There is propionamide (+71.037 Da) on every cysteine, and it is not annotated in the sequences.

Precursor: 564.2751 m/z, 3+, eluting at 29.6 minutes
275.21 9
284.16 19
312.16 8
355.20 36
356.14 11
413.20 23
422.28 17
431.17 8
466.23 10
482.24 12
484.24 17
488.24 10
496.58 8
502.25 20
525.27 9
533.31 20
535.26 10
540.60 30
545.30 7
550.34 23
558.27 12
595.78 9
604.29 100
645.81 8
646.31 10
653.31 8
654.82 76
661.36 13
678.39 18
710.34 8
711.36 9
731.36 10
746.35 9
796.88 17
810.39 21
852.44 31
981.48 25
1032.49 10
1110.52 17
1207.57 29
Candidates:
  ADT[Dehydrated]LTPEECQQFKK - 55%
  AD[Dehydrated]TLTPEECQQFKK - 35%
Localization is not certain.
Protein match: Septin-7 (SEPTIN7, Q16181)
Residues: 196-209
Marked peaks under the best match:
275.21 9 y2
284.16 19 ?
312.16 8 DT[Dehydrated]L internal
355.20 36 ?
356.14 11 PEE internal
413.20 23 DT[Dehydrated]LT internal
422.28 17 y3
431.17 8 CQQ internal
466.23 10 b5-18
482.24 12 y7-18(2+)
484.24 17 b5
488.24 10 ?
496.58 8 ?
502.25 20 y12(3+)
525.27 9 ?
533.31 20 y4-17
535.26 10 ?
540.60 30 y13(3+)
545.30 7 ?
550.34 23 y4
558.27 12 p-18(3+)
595.78 9 y9-17(2+)
604.29 100 y9(2+)
645.81 8 y10-18(2+)
646.31 10 y10-17(2+)
653.31 8 ?
654.82 76 y10(2+)
661.36 13 y5-17
678.39 18 y5
710.34 8 b7
711.36 9 y11(2+)
731.36 10 ?
746.35 9 ?
796.88 17 ?
810.39 21 y13(2+)
852.44 31 y6
981.48 25 y7
1032.49 10 ?
1110.52 17 y8
1207.57 29 y9

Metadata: This one is from Homo sapiens. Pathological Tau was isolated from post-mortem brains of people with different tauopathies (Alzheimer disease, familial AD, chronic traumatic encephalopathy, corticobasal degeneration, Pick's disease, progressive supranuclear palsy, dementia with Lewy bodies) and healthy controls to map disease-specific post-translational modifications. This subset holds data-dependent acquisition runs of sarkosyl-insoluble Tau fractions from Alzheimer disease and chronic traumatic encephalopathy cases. Recorded for this sample: material: cerebral cortex; clinical group: chronic traumatic encephalopathy; extract: sarkosyl-insoluble fraction. The sample was digested using trypsin. The experiment used timsTOF Pro as its mass spectrometer.